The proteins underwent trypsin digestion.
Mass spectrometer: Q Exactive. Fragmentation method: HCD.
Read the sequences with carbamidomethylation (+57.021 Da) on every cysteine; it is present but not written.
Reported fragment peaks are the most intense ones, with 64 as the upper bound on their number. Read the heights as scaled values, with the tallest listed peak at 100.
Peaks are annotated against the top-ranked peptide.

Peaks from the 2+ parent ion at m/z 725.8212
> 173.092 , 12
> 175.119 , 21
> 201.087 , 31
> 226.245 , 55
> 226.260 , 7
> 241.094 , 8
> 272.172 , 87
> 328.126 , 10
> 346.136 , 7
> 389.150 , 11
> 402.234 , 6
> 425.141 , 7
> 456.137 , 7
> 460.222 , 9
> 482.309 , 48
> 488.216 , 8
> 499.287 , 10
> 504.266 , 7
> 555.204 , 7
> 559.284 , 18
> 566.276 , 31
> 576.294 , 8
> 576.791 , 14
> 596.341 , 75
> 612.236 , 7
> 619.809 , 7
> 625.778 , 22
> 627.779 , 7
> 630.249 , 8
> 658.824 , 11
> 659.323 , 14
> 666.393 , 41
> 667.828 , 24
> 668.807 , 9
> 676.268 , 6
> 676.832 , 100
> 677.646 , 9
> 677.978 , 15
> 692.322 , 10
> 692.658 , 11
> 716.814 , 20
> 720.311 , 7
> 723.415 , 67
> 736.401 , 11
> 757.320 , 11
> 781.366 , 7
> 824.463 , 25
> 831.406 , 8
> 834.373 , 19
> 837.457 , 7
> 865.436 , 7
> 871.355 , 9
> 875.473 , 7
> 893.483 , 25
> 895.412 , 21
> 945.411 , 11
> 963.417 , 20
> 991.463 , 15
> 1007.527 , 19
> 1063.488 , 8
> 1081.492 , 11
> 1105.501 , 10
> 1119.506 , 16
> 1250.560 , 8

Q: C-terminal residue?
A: R, arginine.

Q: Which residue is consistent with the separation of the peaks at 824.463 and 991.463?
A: The residue mass of serine (S) with phosphorylation is 166.998, which matches the gap of 167.000.

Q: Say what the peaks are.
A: 175.119 y1 +R | 272.172 y2 +P | 482.309 y4 +PL | 666.393 y6 +PS | 723.415 y7 +G | 824.463 y8 +T | 991.463 y9 +S[+79.9663] | 1105.501 y10 +N | 346.136 b5 | 893.483 y9-H3PO4 | 1007.527 y10-H3PO4 | 504.266 y10-H3PO4^2+ | 576.294 y12-H3PO4^2+ | 619.809 y13-H3PO4^2+ | 241.094 b4-H2O | 328.126 b5-H2O | 630.249 b8-H3PO4 | 871.355 b11-H3PO4 | 1081.492 b13-H3PO4 | 676.832 parent-H3PO4^2+ | 716.814 parent-H2O^2+

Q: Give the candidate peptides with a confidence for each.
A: GGSGSNS[+79.9663]TGPSPLPR
Posterior probability: 0.99

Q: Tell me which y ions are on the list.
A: y1, y2, y4, y6, y7, y8, y9 and y10.

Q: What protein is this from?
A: Protein NAP1 (NAP1, Q5S2C4), residues 1396 to 1410 (not unique: other genes encoding it, 3).

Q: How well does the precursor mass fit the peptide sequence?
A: Since the calculated m/z is 725.8197, the error works out to +2.0 ppm.

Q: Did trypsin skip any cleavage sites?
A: No.